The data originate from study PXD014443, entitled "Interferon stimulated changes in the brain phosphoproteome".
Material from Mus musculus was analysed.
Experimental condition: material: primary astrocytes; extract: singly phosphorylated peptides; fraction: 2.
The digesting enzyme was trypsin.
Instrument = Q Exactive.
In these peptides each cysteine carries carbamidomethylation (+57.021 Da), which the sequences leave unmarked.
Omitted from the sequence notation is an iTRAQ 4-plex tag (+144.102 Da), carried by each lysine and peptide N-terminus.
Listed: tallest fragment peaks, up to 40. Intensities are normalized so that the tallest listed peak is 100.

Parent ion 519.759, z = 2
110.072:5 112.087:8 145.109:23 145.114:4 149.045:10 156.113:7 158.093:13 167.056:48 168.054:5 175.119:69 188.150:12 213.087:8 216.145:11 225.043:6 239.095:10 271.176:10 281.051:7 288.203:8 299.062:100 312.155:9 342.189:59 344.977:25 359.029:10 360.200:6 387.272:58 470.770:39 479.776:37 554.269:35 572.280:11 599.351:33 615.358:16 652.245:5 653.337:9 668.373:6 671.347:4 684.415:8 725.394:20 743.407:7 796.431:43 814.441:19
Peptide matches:
- AGS[Phospho]PDVLR, probability 99%
PTMs: phosphorylation on S3
Chemical formula: C38[13C]3H72N12[15N]O16P
Intensity explained: 53%
Annotation:
| m/z | ion |
|---|---|
| 112.087 | imm R-17 |
| 145.109 | tag ion |
| 158.093 | y1-17 |
| 175.119 | y1 |
| 188.150 | a1 |
| 213.087 | PD internal |
| 216.145 | b1 |
| 271.176 | y2-17 |
| 288.203 | y2 |
| 312.155 | PDV internal |
| 342.189 | b3-98 |
| 387.272 | y3 |
| 470.770 | precursor-98^2 |
| 554.269 | b5-98 |
| 599.351 | y5 |
| 652.245 | b5 |
| 653.337 | b6-98 |
| 668.373 | y6-98 |
| 725.394 | y7-98 |